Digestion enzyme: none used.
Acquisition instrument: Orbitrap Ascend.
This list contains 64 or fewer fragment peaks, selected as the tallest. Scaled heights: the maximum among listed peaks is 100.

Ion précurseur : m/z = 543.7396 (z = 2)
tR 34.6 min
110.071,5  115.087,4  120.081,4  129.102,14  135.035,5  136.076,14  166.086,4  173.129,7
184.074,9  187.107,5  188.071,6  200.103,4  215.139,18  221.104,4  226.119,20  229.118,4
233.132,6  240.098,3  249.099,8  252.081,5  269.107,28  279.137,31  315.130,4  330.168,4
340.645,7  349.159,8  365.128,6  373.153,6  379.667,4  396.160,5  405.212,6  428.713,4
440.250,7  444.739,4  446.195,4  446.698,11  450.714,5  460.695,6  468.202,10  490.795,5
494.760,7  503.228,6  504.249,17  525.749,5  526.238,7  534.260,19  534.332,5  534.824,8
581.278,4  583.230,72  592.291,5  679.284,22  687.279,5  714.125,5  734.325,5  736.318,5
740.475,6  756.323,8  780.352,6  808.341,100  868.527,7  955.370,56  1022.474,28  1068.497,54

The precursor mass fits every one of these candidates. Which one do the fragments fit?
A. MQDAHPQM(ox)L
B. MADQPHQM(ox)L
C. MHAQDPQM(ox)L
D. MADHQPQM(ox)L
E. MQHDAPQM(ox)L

Option C. b and y ions matched to peaks: 6 for A, 4 for B, 8 for C, 6 for D and 6 for E.

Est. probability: 99%
Fragment ions:
279.14 y2
504.25 y4
269.11 b2
468.20 b4
583.23 b5
340.65 b6++
808.34 b7
955.37 b8
215.14 y2-CH4SO
440.25 y4-CH4SO
396.16 b7-NH3++
200.10 int. AQ
226.12 int. PQ
315.13 int. AQD
373.15 int. PQM(ox)
110.07 imm H